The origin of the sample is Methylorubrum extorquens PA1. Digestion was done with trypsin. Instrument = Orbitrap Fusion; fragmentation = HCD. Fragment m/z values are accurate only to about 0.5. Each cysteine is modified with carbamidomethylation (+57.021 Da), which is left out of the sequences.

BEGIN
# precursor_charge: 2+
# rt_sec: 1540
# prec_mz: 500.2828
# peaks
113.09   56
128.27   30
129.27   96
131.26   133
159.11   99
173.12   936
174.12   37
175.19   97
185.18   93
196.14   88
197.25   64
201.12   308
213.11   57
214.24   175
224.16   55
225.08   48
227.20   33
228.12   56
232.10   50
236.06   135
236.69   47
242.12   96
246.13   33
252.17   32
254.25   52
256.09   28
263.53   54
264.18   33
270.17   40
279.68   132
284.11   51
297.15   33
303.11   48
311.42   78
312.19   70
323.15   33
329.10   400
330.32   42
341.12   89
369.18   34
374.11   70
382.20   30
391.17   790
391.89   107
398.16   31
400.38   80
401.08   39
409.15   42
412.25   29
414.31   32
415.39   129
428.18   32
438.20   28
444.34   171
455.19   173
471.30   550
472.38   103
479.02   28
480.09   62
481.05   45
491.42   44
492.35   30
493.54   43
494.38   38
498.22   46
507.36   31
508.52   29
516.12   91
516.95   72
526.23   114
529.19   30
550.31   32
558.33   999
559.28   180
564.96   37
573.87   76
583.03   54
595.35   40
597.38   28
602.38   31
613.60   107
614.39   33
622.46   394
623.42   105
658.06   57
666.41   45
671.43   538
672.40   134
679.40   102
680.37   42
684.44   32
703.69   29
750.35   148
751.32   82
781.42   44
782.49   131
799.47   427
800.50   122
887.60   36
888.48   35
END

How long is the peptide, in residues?
The peptide has 10 residues.

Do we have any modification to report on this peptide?
No.

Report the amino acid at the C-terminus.
Arginine, i.e. R.

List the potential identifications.
TVQISPAAGR
Certainty: 99%

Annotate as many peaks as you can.
y1 +R = 175.19; y2 +G = 232.10; y3 +A = 303.11; y5 +PA = 471.30; y6 +S = 558.33; y6 2+ = 279.68; y7 +I = 671.43; y8 +Q = 799.47; b2 +TV = 201.12; b3 +Q = 329.10; y2-H2O = 214.24; y8-H2O = 781.42; y8-NH3 = 782.49; b7-H2O = 679.40; b8-H2O = 750.35; a2 = 173.12; a4 = 414.31; y5 M+1 = 472.38; y6 M+1 = 559.28; y7 M+1 = 672.40; b8-H2O M+1 = 751.32; y8 M+1 = 800.50

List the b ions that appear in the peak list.
b2 and b3.

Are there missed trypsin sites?
None.